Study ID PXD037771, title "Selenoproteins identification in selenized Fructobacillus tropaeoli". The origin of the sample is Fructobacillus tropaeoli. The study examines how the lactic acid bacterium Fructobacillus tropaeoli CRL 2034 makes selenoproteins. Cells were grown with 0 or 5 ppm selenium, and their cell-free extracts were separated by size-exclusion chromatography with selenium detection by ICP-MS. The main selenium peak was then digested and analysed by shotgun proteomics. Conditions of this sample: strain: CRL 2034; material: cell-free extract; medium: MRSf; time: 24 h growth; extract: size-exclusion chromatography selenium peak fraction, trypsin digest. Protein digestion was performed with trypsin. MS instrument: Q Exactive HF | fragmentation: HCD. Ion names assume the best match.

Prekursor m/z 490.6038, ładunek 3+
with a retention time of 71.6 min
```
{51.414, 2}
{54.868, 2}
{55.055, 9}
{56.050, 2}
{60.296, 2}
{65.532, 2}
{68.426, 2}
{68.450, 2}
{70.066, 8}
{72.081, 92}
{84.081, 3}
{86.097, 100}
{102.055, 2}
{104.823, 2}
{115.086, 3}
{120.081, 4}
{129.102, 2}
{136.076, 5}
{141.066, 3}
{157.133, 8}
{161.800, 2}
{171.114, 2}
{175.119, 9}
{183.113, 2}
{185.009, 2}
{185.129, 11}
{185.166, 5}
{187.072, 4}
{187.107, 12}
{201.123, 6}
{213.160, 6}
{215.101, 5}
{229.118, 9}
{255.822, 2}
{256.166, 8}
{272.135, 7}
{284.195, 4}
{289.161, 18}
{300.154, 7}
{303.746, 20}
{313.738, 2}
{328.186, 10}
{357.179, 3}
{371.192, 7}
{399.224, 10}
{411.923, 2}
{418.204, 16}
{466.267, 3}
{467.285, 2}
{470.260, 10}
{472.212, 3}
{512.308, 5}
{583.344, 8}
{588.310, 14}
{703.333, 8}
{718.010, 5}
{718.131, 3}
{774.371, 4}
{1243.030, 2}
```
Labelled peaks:
| m/z | ion |
|---|---|
| 175.12 | y1 +R |
| 289.16 | y2 +N |
| 418.20 | y3 +E |
| 588.31 | y5 +VA |
| 703.33 | y6 +D |
| 774.37 | y7 +A |
| 229.12 | b2 +LD |
| 328.19 | b3 +V |
| 512.31 | b5 +LA |
| 583.34 | b6 +A |
| 272.14 | y2-17 |
| 472.21 | y4-17 |
| 201.12 | a2 |
| 157.13 | int LA-28 |
| 171.11 | int VA |
| 185.13 | int LA |
| 185.17 | int VL-28 |
| 187.07 | int AD |
| 187.11 | int DV-28 |
| 213.16 | int VL |
| 215.10 | int DV |
| 256.17 | int LAA |
| 284.20 | int VLA |
| 300.15 | int LAD |
| 357.18 | int ADVA |
| 371.19 | int ALAD |
| 399.22 | int DVLA |
| 72.08 | immonium V |
| 86.10 | immonium L/I |
| 102.06 | immonium E |
Candidate: LDVLAALADVAENR [99%]
Modifications: none
Chemical formula: C63H108N18O22
Share of listed intensity explained: 79%
Bonds covered: 10 of 13
Protein: DNA mismatch repair protein MutS (mutS, A0ABM9MR71)
Observed mass: 1468.790 Da